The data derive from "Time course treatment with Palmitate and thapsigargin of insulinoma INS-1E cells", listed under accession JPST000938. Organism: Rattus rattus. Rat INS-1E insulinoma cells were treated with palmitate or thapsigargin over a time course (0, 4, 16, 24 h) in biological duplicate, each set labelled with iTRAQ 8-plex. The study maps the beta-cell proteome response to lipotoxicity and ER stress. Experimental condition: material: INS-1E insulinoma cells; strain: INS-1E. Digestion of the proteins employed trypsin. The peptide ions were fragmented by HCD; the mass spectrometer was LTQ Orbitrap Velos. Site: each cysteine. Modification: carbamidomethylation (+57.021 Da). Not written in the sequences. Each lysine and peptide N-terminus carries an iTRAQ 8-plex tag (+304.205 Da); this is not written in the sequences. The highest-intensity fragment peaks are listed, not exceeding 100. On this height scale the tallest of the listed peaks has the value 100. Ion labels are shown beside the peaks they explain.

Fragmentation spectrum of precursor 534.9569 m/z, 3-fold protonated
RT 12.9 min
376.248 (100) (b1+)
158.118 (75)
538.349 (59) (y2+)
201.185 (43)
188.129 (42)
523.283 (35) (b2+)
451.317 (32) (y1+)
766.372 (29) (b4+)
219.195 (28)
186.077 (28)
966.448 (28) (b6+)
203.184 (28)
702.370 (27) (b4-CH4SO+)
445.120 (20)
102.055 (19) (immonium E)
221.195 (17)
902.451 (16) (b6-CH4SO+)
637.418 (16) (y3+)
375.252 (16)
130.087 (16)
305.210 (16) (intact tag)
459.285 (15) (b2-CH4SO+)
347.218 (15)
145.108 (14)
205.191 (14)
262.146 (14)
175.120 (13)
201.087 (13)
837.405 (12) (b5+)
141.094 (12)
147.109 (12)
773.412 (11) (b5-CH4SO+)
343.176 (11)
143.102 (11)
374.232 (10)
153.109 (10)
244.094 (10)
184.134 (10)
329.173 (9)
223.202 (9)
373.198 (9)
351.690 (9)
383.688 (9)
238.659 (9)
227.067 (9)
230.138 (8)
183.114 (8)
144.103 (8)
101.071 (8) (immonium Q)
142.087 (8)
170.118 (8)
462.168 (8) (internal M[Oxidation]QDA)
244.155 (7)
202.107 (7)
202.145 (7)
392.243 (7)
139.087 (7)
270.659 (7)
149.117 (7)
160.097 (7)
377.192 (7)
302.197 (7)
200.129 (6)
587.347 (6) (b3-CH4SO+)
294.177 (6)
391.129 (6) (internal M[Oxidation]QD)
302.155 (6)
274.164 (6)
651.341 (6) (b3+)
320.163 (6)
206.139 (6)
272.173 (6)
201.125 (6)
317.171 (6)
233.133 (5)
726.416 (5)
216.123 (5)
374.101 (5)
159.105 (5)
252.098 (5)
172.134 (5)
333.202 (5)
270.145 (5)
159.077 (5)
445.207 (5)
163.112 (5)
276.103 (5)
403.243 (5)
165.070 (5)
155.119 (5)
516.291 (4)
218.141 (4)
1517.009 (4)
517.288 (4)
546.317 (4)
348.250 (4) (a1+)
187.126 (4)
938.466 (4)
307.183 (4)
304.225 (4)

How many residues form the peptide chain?
A total of 9 residues.

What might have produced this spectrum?
AM[Oxidation]QDAEVSK
Est. probability: 99%